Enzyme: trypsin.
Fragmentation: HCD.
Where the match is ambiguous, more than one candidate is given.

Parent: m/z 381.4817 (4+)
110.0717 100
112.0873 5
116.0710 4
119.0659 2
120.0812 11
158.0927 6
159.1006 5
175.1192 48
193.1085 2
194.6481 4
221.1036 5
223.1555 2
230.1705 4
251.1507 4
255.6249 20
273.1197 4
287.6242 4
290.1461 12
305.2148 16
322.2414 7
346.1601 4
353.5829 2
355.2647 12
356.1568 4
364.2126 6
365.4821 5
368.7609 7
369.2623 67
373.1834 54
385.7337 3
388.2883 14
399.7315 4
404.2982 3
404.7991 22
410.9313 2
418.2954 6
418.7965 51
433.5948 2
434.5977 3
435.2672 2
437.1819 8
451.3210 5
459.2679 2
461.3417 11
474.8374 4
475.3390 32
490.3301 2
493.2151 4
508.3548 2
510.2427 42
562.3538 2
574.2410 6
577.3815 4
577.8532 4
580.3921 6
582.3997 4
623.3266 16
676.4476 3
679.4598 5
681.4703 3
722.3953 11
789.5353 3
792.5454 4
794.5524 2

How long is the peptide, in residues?
Length: 7 residues.

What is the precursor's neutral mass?
That works out to 1521.898 Da: (m/z − 1.00728) × 4.

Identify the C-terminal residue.
Arginine (R)

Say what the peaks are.
* 110.0717 = immonium H
* 369.2623 = b(1)++
* 373.1834 = y(3)-CH4SO
* 418.7965 = b(2)++
* 175.1192 = y(1)
* 510.2427 = y(4)-CH4SO
* 475.3390 = b(3)++
* 255.6249 = y(4)-CH4SO++
* 623.3266 = y(5)-CH4SO
* 305.2148 = cleaved tag
* 290.1461 = y(2)
* 722.3953 = y(6)-CH4SO
* 437.1819 = y(3)
* 574.2410 = y(4)
* 158.0927 = y(1)-NH3
* 365.4821 = parent-CH4SO++++
* 112.0873 = immonium R-NH3
* 287.6242 = y(4)++
* 251.1507 = internal LH
* 273.1197 = y(2)-NH3
* 223.1555 = internal LH-CO

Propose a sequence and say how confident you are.
[TMTpro]-K[TMTpro]VLHM[Oxidation]DR
Assignment confidence: confident, 99%

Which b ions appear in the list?
b1, b2 and b3.

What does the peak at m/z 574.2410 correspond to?
What appears at m/z 574.2410 is y(4), namely the last 4 residues (HMDR), charge 1+.

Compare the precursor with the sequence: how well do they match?
Since the calculated m/z is 381.4809, the error works out to +2.0 ppm.